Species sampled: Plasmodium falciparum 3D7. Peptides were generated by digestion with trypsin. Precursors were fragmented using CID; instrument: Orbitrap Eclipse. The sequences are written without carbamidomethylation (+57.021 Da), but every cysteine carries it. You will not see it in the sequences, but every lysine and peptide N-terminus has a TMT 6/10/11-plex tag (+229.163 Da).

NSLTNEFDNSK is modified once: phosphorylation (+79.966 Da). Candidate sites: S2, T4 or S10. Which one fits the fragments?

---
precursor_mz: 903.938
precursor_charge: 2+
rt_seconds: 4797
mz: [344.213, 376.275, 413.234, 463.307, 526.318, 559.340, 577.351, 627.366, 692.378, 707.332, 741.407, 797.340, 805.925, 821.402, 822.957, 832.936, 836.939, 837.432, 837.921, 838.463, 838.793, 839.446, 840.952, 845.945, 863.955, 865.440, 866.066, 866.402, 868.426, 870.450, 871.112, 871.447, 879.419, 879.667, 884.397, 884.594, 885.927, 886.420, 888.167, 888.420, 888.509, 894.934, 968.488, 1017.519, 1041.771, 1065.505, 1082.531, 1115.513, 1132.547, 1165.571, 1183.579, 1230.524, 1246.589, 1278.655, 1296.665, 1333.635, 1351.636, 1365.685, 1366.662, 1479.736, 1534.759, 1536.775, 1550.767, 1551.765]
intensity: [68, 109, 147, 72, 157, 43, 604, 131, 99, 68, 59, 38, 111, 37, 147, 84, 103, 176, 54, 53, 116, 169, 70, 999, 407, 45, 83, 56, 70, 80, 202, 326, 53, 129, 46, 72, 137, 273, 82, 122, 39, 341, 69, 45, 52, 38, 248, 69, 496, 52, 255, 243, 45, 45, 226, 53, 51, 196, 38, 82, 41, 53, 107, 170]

Evidence: y8 at 1183.579 and y9 at 1296.665. Fits S2. Does not fit T4. The signal assigned to y3 at 577.351, y7 at 1082.531 and y8 at 1183.579 is compatible with S2 and not with S10. The site of modification is S2; the peptide is NS(ph)LTNEFDNSK.

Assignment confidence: 0.99
Peak annotations:
  344.213 b1
  376.275 y1
  413.234 b2-H3PO4
  463.307 y2
  526.318 b3-H3PO4
  559.340 y3-H2O
  577.351 y3
  627.366 b4-H3PO4
  692.378 y4
  707.332 b4-H2O
  741.407 b5-H3PO4
  839.446 y5
  870.450 b6-H3PO4
  894.934 precursor-H2O^2+
  968.488 y6
  1017.519 b7-H3PO4
  1065.505 y7-NH3
  1082.531 y7
  1132.547 b8-H3PO4
  1165.571 y8-H2O
  1183.579 y8
  1230.524 b8
  1246.589 b9-H3PO4
  1278.655 y9-H2O
  1296.665 y9
  1365.685 y10-H3PO4